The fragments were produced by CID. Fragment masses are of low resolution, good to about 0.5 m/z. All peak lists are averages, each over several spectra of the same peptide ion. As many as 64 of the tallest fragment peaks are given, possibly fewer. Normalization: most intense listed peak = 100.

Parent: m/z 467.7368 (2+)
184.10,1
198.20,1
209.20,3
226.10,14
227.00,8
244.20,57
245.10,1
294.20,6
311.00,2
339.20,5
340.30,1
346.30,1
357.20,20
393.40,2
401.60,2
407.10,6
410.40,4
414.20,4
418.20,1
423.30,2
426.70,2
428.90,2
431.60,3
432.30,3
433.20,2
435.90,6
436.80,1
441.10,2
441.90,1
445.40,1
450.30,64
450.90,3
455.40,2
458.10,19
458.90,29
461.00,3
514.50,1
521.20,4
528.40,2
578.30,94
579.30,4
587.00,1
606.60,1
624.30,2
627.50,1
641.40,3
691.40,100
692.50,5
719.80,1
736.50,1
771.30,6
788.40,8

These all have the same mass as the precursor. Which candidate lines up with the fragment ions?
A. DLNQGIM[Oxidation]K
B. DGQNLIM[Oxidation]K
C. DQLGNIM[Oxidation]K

(C)
b and y ions that find a matching peak: 6 for A, 6 for B and 13 for C.

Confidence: confident
Peaks accounted for: b2-H2O (226.10); b2 (244.20); y2 (294.20); b3-H2O (339.20); b3 (357.20); y7 2+ (410.40); b4 (414.20); precursor-H2O 2+ (458.90); y4 (521.20); b5 (528.40); y5 (578.30); y5 isotope (579.30); b6 (641.40); y6 (691.40); y6 isotope (692.50); b7-NH3 (771.30); b7 (788.40)